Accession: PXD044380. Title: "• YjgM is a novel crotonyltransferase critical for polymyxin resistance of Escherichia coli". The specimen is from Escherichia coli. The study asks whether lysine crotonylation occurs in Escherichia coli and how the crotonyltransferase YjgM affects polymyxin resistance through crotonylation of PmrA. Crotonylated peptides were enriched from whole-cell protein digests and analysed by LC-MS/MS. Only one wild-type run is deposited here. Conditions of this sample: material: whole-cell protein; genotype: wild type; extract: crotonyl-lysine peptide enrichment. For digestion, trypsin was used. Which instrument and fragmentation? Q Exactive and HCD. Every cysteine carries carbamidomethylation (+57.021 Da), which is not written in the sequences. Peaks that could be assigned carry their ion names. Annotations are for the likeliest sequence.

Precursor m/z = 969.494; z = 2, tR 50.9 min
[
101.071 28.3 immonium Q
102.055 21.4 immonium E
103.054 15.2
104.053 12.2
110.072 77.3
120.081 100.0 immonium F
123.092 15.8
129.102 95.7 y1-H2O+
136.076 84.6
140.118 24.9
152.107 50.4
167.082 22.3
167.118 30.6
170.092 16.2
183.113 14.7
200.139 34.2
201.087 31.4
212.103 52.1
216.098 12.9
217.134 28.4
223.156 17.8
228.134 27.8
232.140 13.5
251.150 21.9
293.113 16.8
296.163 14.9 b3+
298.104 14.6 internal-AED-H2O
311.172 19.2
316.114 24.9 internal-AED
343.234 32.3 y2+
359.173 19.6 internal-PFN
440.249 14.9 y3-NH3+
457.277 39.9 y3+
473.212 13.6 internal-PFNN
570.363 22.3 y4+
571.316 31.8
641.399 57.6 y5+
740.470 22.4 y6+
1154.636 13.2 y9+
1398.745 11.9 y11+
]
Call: (-17.03)-QLAEDPFNNWVALNK(+68.03)K
ID confidence: 98%
Mods: cyclisation to pyroglutamate on the N-terminus and crotonylation on K15; Formula: C90H132N22O26; Calculated mass: 1936.9683 Da; Explained intensity: 45%; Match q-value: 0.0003; Species: Escherichia coli; Residues the ladder does not order: Q1-A3, E4-D5, P6-F7, N8-W10, K15-K16